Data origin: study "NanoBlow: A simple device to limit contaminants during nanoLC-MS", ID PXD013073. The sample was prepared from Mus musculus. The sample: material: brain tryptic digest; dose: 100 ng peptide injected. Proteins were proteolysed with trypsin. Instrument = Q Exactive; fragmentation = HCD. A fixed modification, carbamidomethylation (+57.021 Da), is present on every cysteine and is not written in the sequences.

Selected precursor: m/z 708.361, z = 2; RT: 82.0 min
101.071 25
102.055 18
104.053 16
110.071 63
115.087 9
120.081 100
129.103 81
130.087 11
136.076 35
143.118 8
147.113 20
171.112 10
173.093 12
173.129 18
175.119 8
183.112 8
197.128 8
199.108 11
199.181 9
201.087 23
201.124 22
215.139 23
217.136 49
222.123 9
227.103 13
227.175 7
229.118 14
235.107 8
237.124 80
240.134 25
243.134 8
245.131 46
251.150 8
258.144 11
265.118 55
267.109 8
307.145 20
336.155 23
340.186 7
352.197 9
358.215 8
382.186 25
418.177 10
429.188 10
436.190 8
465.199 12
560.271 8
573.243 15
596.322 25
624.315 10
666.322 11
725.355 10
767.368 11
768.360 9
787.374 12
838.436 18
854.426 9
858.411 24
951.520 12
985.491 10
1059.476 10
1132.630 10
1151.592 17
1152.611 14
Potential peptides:
* TYAEILEPFHPV (high)
Chemical formula: C68H98N14O19
Share of listed intensity explained: 44%
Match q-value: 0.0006
Protein match: NADH dehydrogenase [ubiquinone] 1 subunit C2 (Ndufc2, Q9CQ54)
Residues: 108-119
Taxon: Mus musculus
Neutral mass: 1414.707 Da
Termini: one end was not made by the enzyme
Residues whose order the peaks leave open: T1-Y2, P8-F9, P11-V12
Assignments: [(102.055, "immonium E"), (110.071, "immonium H"), (120.081, "immonium F"), (136.076, "immonium Y"), (197.128, "y2-H2O"), (215.139, "y2"), (237.124, "a2"), (265.118, "b2"), (336.155, "b3"), (340.186, "internal LEP"), (352.197, "y3"), (382.186, "internal PFH"), (465.199, "b4"), (560.271, "b5-H2O"), (596.322, "y5"), (725.355, "y6"), (838.436, "y7"), (951.520, "y8"), (1151.592, "y10")]